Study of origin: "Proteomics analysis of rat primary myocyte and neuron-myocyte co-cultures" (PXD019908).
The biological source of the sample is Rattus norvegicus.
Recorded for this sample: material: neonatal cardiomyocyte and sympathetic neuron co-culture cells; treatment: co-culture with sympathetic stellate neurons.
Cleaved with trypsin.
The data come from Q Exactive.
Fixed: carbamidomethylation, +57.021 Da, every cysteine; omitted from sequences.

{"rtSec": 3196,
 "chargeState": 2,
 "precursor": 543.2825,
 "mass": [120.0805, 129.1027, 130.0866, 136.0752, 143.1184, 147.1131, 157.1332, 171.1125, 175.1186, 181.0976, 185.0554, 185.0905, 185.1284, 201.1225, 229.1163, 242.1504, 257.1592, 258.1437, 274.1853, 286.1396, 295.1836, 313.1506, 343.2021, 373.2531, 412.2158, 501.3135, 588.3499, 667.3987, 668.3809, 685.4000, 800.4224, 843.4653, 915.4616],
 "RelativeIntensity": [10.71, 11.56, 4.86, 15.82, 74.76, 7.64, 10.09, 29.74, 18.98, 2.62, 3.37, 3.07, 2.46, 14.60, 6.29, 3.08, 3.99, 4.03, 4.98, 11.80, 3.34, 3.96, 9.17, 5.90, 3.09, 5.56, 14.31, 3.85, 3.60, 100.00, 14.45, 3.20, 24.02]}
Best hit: GLDDPSQVVR - 99%
Modifications: none
Formula: C45H76N14O17
Monoisotopic mass: 1084.5513 Da
Precursor error: -0.8 ppm
Intensity explained: 82%
Backbone bonds with an ion: 8 of 9
Measured neutral mass: 1084.550 Da
Order not shown by the fragments: G1-L2
Peak annotations:
y6: 685.40
a2: 143.12
b2: 171.11
y8: 915.46
y1: 175.12
int. LD-CO: 201.12
y7: 800.42
y5: 588.35
b3: 286.14
y6^2+: 343.20
int. LD: 229.12
y3: 373.25
y4: 501.31
y2: 274.19
a3: 258.14
y2-NH3: 257.16
int. PSQ: 313.15
y6-H2O: 667.40
y6-NH3: 668.38
int. PSQV: 412.22
int. PS: 185.09